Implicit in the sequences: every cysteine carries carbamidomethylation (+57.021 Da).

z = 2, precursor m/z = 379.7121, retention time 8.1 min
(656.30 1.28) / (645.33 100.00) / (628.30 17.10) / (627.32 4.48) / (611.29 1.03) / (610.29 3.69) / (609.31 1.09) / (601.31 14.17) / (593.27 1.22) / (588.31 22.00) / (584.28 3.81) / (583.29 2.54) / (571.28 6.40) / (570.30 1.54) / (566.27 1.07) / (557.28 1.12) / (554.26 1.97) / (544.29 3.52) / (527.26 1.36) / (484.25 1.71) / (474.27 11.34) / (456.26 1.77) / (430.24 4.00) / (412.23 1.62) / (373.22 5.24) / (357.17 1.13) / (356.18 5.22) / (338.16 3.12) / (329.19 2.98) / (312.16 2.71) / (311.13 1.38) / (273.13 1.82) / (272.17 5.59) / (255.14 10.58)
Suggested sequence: IGNTTPR (99%)
Mods: none | Elemental formula: C31H55N11O11 | Calculated mass: 757.4083 Da | Bond coverage: 5 of 6 | Taxon: Flavobacterium johnsoniae | Observed mass: 757.410 Da
Ion assignments: y2-NH3 255.14, y2 272.17, y3 373.22, y4-H2O 456.26, y4 474.27, y5-H2O 570.30, y5-NH3 571.28, y5 588.31, y6-H2O 627.32, y6-NH3 628.30, y6 645.33

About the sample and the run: Taxon: Flavobacterium johnsoniae. Protease: trypsin. The instrument in this experiment was timsTOF Pro.